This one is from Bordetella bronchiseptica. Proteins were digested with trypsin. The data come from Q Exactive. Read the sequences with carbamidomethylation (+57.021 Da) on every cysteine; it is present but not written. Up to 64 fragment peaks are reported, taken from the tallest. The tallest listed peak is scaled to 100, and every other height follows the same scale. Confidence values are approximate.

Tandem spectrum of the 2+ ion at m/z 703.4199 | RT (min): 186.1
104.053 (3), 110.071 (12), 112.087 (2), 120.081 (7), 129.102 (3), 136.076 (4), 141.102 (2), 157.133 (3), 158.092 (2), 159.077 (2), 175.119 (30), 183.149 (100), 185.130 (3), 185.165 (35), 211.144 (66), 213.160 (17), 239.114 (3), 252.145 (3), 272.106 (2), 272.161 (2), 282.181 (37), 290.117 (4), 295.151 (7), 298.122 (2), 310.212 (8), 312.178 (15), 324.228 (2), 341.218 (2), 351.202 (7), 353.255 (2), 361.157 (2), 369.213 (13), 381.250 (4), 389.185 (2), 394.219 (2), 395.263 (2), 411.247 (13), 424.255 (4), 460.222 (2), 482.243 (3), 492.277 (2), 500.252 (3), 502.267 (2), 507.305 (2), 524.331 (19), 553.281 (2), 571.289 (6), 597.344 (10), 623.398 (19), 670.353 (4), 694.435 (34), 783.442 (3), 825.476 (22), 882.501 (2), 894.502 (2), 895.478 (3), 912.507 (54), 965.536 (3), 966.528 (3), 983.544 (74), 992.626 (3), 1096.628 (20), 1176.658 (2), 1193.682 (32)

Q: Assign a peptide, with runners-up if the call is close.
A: VLPLASMAVLVHR
Reliability: 99%

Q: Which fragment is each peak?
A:
| m/z | ion |
|---|---|
| 183.149 | int. LP-CO |
| 983.544 | y9 |
| 211.144 | int. LP |
| 912.507 | y8 |
| 282.181 | int. PLA |
| 185.165 | a2 |
| 694.435 | y6 |
| 1193.682 | y11 |
| 175.119 | y1 |
| 825.476 | y7 |
| 1096.628 | y10 |
| 623.398 | y5 |
| 524.331 | y4 |
| 213.160 | b2 |
| 312.178 | y2 |
| 369.213 | int. PLAS |
| 411.247 | y3 |
| 110.071 | imm H |
| 597.344 | y11 2+ |
| 310.212 | b3 |
| 295.151 | y2-NH3 |
| 571.289 | int. PLASMA |
| 290.117 | int. ASM |
| 157.133 | int. LA-CO |
| 500.252 | int. PLASM |
| 783.442 | b8 |
| 895.478 | y8-NH3 |
| 965.536 | y9-H2O |
| 185.130 | int. LA |
| 104.053 | imm M |
| 361.157 | int. ASMA |
| 159.077 | int. AS |
| 395.263 | int. LPLA |
| 272.161 | int. LAS |
| 324.228 | int. LPL |
| 272.106 | int. ASM-H2O |
| 158.092 | y1-NH3 |
| 894.502 | y8-H2O |
| 394.219 | y3-NH3 |
| 492.277 | y9 2+ |
| 389.185 | int. SMAV |
| 507.305 | y4-NH3 |
| 112.087 | imm R-NH3 |
| 1176.658 | y11-NH3 |